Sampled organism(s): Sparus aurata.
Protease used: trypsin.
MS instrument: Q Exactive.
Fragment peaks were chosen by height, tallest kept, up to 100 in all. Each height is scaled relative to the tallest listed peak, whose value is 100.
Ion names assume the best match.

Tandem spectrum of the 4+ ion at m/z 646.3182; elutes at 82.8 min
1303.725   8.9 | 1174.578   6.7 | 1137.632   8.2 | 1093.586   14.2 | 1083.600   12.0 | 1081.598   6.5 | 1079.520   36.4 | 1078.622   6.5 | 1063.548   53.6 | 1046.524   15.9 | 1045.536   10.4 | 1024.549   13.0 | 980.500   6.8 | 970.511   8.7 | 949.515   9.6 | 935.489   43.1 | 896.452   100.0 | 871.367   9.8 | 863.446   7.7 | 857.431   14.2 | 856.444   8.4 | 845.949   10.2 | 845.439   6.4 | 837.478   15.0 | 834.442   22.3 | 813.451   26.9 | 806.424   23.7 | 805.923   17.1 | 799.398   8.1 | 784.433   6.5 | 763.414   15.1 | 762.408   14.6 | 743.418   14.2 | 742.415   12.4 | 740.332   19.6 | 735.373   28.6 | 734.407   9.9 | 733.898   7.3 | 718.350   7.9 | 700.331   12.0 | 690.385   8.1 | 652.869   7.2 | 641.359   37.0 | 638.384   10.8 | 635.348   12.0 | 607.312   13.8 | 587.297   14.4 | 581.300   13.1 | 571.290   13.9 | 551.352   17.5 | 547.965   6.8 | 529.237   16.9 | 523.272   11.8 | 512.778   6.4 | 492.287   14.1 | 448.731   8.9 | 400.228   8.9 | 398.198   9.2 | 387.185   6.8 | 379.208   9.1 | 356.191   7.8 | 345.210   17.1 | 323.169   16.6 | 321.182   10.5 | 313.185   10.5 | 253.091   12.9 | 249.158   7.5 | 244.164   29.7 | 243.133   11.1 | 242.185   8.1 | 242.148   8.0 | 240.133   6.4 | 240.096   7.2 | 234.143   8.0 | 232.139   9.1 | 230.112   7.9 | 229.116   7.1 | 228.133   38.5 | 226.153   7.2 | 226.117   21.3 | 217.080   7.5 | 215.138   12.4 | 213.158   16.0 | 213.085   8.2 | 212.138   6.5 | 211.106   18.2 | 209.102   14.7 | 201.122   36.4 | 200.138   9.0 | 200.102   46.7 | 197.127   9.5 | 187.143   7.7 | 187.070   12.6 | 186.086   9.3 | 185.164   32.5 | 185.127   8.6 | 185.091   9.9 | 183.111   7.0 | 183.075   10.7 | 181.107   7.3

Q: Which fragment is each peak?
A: 400.228 y3, 571.290 y5, 700.331 y6, 799.398 y7, 896.452 y8, 448.731 y8^2, 1024.549 y9, 512.778 y9^2, 1137.632 y10, 690.385 y12^2, 733.898 y13^2, 762.408 y14^2, 805.923 y15^2, 856.444 y16^2, 529.237 b4, 740.332 b6, 871.367 b7, 249.158 a2, 734.407 y13^2 M+1, 806.424 y15^2 M+1

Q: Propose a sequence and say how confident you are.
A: LYHDPNMTSGSLELKPVEGNPQR
Certainty: 0.90
Likely interfering peptide: VQQTVQDLFGR/2 at m/z 645.84, with 228.133 b2, 232.139 y2, 356.191 b3, 379.208 y3, 492.287 y4, 735.373 y6, 834.442 y7, 935.489 y8, 1063.548 y9